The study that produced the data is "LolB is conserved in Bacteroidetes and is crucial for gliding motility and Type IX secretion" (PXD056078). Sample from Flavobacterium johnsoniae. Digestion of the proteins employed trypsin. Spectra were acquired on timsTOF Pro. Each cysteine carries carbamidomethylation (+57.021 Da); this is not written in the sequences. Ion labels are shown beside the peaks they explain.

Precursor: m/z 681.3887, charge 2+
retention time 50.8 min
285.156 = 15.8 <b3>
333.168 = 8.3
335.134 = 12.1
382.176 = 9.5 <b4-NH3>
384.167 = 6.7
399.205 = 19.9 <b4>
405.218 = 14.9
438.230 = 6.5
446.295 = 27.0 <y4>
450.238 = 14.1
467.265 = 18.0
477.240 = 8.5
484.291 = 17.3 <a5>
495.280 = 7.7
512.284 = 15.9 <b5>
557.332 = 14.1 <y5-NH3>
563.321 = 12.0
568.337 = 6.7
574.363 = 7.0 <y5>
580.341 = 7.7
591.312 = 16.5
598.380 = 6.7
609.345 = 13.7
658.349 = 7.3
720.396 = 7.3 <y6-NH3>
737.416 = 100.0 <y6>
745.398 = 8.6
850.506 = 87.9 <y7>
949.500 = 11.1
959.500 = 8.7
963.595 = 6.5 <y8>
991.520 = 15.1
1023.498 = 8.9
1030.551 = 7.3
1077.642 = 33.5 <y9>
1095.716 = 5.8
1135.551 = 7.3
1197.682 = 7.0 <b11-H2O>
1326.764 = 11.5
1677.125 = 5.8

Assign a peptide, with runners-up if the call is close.
GNLNLLYQLVSK
Match confidence: 99%

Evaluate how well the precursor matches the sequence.
Theory gives m/z 681.3930; the error is then -6.3 ppm.

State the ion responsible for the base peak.
Assignment for m/z 737.416: y6, i.e. the last 6 residues (YQLVSK), charge 1+.

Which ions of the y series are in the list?
y4, y5, y6, y7, y8 and y9.